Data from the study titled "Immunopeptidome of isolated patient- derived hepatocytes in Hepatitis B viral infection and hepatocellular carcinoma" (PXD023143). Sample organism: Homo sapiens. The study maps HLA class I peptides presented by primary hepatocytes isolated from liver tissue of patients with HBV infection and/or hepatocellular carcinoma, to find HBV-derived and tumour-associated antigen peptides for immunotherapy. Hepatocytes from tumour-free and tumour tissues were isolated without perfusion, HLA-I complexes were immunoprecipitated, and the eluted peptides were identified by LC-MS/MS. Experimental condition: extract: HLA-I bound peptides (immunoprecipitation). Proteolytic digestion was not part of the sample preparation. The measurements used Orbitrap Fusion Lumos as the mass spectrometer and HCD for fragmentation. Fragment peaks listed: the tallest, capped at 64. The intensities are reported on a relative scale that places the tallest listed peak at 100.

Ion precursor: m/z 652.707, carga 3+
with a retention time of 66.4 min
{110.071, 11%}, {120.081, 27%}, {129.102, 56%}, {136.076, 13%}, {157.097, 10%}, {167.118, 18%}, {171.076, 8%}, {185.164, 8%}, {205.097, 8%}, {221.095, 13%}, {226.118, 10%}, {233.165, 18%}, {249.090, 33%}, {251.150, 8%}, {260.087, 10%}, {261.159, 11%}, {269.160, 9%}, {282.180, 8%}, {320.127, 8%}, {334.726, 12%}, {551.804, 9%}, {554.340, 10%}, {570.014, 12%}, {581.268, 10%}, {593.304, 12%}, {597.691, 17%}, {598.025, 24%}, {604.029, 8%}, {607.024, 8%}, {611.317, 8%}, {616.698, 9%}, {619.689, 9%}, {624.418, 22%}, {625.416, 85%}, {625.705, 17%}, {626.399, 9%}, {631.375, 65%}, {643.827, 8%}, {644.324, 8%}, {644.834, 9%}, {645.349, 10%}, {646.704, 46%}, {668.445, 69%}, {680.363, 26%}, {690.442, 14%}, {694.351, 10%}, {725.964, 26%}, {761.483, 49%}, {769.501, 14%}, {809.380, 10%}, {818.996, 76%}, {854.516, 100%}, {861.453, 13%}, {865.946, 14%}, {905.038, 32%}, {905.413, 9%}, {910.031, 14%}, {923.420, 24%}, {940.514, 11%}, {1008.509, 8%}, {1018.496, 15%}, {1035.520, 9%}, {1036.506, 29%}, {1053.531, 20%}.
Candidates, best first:
  M[Oxidation]TADAAKRLNVTPLARIV (0.99)
Mods: oxidation on M1
Chemical formula: C84H150N26O25S
Monoisotopic mass: 1955.0986 Da
Organism: Homo sapiens
Order taken from the database: R8-T12, P13-V18
Peak assignments:
{110.071, 11%} unassigned, {120.081, 27%} unassigned, {129.102, 56%} unassigned, {136.076, 13%} unassigned, {157.097, 10%} unassigned, {167.118, 18%} unassigned, {171.076, 8%} unassigned, {185.164, 8%} unassigned, {205.097, 8%} unassigned, {221.095, 13%} a2, {226.118, 10%} unassigned, {233.165, 18%} unassigned, {249.090, 33%} b2, {251.150, 8%} unassigned, {260.087, 10%} unassigned, {261.159, 11%} unassigned, {269.160, 9%} unassigned, {282.180, 8%} int. PLA, {320.127, 8%} b3, {334.726, 12%} y6++, {551.804, 9%} unassigned, {554.340, 10%} unassigned, {570.014, 12%} y16+++, {581.268, 10%} unassigned, {593.304, 12%} unassigned, {597.691, 17%} unassigned, {598.025, 24%} unassigned, {604.029, 8%} unassigned, {607.024, 8%} unassigned, {611.317, 8%} unassigned, {616.698, 9%} unassigned, {619.689, 9%} unassigned, {624.418, 22%} unassigned, {625.416, 85%} unassigned, {625.705, 17%} unassigned, {626.399, 9%} y11++, {631.375, 65%} p-CH4SO+++, {643.827, 8%} unassigned, {644.324, 8%} unassigned, {644.834, 9%} b12++, {645.349, 10%} unassigned, {646.704, 46%} p-H2O+++, {668.445, 69%} y6, {680.363, 26%} unassigned, {690.442, 14%} y12++, {694.351, 10%} unassigned, {725.964, 26%} y13++, {761.483, 49%} y14++, {769.501, 14%} unassigned, {809.380, 10%} unassigned, {818.996, 76%} y15++, {854.516, 100%} y16++, {861.453, 13%} unassigned, {865.946, 14%} unassigned, {905.038, 32%} y17++, {905.413, 9%} unassigned, {910.031, 14%} unassigned, {923.420, 24%} unassigned, {940.514, 11%} unassigned, {1008.509, 8%} unassigned, {1018.496, 15%} unassigned, {1035.520, 9%} unassigned, {1036.506, 29%} unassigned, {1053.531, 20%} unassigned.